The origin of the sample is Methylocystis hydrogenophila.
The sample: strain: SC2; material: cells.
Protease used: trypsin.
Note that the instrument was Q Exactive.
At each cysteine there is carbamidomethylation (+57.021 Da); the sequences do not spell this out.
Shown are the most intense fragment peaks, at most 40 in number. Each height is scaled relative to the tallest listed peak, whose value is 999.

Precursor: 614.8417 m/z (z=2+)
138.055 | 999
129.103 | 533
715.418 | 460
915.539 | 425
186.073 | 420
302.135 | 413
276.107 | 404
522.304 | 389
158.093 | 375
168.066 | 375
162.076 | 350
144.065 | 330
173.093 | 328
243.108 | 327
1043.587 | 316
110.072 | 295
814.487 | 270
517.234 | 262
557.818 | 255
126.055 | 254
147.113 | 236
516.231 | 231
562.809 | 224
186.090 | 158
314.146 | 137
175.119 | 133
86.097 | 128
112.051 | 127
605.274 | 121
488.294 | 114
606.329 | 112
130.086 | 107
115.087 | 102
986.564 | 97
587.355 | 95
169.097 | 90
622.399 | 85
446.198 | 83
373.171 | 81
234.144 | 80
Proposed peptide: NAGATVQVAKNR (firm, 99%)
Modifications: none
Formula: C50H89N19O17
Precursor error: +0.4 ppm
Protein: Large ribosomal subunit protein uL10 (rplJ, A0A3G8M165)
Residues the ladder does not order: A9-N11
Ion assignments: a2 (158.093), y1 (175.119), b2 (186.090), b3 (243.108), b4 (314.146), y4 (488.294), y10++ (522.304), y11++ (557.818), y5 (587.355), p-NH3++ (606.329), y6 (715.418), y7 (814.487), y8 (915.539), y9 (986.564), y10 (1043.587)